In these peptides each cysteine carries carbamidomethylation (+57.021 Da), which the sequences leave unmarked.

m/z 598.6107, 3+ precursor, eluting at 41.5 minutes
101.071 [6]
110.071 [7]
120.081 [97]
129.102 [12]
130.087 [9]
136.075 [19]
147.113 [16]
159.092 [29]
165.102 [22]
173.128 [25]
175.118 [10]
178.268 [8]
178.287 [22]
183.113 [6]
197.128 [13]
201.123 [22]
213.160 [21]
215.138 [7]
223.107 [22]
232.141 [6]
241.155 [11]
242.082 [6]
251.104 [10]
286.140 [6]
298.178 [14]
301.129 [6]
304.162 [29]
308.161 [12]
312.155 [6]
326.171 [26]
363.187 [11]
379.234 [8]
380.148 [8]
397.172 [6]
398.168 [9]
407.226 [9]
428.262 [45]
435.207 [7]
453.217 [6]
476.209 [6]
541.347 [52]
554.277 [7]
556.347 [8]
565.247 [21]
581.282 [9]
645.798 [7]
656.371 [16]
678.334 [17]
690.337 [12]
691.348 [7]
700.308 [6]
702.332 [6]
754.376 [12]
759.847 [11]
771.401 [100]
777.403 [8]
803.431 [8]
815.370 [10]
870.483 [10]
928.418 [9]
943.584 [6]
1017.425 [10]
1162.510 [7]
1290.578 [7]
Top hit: FQDLGAAYEVLSDSEK and a sodium ion in place of a proton (+21.982 Da), position not fixed by the fragments
Estimated probability: 0.90
Other candidates: none in contention
Protein's organism: Homo sapiens; Observed mass: 1792.810 Da
Interpreted peaks:
  147.113 y1+
  363.187 y3+
  565.247 y5+
  678.334 y6+
  777.403 y7+
  928.418 y8+
  1162.510 y10+
  1290.578 y12+
  645.798 y12++
  702.332 y13++
  759.847 y14++
  1017.425 b9+
  129.102 y1-H2O+
  130.087 y1-NH3+
  815.370 y15-NH3++
  286.140 DLG internal
  101.071 Q immonium
  120.081 F immonium
  136.075 Y immonium

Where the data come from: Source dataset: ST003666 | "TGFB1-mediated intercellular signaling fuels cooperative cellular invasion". The sample was taken from Homo sapiens. The peptides result from digestion with trypsin. Recorded with HCD fragmentation (instrument: Thermo Orbitrap Fusion Lumos Tribrid).